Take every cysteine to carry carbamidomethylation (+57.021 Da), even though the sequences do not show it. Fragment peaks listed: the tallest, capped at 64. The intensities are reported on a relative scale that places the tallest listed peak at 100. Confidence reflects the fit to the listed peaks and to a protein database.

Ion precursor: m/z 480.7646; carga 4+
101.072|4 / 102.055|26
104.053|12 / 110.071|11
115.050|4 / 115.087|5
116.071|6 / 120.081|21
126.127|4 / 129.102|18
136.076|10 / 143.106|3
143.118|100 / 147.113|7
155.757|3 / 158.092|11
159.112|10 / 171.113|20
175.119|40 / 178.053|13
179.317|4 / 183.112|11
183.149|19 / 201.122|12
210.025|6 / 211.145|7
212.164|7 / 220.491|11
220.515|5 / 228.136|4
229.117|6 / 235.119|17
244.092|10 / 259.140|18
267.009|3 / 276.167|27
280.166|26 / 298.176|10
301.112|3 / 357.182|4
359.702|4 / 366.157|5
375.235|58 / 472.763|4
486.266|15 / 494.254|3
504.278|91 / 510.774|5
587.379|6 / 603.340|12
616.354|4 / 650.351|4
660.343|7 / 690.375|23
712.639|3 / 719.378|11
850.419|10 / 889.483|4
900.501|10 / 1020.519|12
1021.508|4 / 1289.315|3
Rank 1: GLGGELKPHMPLSVEVTR (prob. 99%)
Modified residues: none
Molecular formula: C84H142N24O25S
Calculated mass: 1919.0299 Da
Intensity explained: 76%
Bond coverage: 10 of 17
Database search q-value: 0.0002
Order taken from the database: G1-L2, G4-H9, P11-L12
What each peak is: 143.12 a2 | 504.28 y4 | 375.24 y3 | 175.12 y1 | 276.17 y2 | 280.17 internal PLS-18 | 102.06 imm E | 690.38 y6 | 171.11 b2 | 183.15 internal PL-28 | 259.14 y2-17 | 235.12 internal PH | 486.27 y4-18 | 603.34 y5 | 1020.52 b10 | 104.05 imm M | 201.12 internal LS | 110.07 imm H | 183.11 internal LS-18 | 158.09 y1-17 | 244.09 internal GGE | 298.18 internal PLS | 900.50 y8 | 211.15 internal PL | 229.12 internal VE | 366.16 internal PHM | 510.77 b10(2+) | 228.14 b3 | 650.35 b13-18(2+) | 889.48 b9 | 115.05 internal GG | 494.25 internal KPHM

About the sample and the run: Protease: trypsin. The instrument was Orbitrap Fusion. Charge deconvolution was applied to those fragments whose charge was readable.